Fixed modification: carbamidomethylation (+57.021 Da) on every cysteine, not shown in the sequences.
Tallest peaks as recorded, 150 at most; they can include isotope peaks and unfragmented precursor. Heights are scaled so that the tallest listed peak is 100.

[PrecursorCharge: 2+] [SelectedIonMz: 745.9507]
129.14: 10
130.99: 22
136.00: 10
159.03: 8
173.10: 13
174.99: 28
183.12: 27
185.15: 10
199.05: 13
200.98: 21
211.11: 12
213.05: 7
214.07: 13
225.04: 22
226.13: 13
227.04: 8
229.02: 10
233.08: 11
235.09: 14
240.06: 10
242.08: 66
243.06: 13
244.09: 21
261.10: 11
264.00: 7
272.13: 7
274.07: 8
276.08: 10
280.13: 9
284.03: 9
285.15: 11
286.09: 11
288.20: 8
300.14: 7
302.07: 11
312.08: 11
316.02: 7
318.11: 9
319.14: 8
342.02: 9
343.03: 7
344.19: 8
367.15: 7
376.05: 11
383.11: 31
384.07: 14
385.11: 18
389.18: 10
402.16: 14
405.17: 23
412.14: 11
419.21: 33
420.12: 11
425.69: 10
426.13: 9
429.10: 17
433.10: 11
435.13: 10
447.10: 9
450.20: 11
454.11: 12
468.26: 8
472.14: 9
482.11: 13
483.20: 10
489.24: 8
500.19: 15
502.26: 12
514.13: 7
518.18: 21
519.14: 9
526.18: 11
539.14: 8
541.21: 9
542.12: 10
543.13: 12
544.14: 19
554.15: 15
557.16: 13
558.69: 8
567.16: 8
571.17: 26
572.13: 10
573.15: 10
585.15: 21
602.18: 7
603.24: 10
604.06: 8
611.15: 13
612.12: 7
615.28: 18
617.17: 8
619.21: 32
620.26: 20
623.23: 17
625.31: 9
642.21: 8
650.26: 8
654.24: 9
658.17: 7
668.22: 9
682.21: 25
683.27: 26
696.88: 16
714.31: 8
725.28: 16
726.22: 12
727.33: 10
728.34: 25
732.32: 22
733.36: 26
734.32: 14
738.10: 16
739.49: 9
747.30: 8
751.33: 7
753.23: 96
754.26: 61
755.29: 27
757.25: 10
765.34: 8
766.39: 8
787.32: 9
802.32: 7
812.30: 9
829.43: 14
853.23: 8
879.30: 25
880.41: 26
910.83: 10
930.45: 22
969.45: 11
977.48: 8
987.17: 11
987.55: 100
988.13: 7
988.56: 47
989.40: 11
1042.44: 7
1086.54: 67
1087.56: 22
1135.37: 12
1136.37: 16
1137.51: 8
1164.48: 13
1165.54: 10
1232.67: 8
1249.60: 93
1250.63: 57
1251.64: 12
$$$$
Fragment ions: 174.99 [y(1)], 288.20 [y(2)], 389.18 [y(3)], 502.26 [y(4)], 615.28 [y(5)], 728.34 [y(6)], 829.43 [y(7)], 930.45 [y(8)], 987.55 [y(9)], 1086.54 [y(10)], 1249.60 [y(11)], 242.08 [b(2)], 405.17 [b(3)], 225.04 [b(2)-NH3], 543.13 [b(5)-H2O], 544.14 [b(5)-NH3], 214.07 [a(2)], 136.00 [imm. Y], 1087.56 [y(10) iso1], 1250.63 [y(11) iso1]
ID: LQYVGTTLLLTLR - firm, 99%
Elemental formula: C69H119N17O19; Precursor error: +0.0 ppm; Share of listed intensity explained: 27%; Bonds covered: 11 of 12; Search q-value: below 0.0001; From protein: Cell wall hydrolase/autolysin (Tery_4034, Q10XH3); Protein positions: 424-436; Protein's organism: Trichodesmium erythraeum; Neutral mass: 1489.887 Da

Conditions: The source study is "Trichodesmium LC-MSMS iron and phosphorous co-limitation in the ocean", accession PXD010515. Derived from Trichodesmium erythraeum IMS101. The peptides result from digestion with trypsin. Mass spectrometer used: Orbitrap Fusion. Fragments were measured at unit resolution, so match them within 0.5 m/z.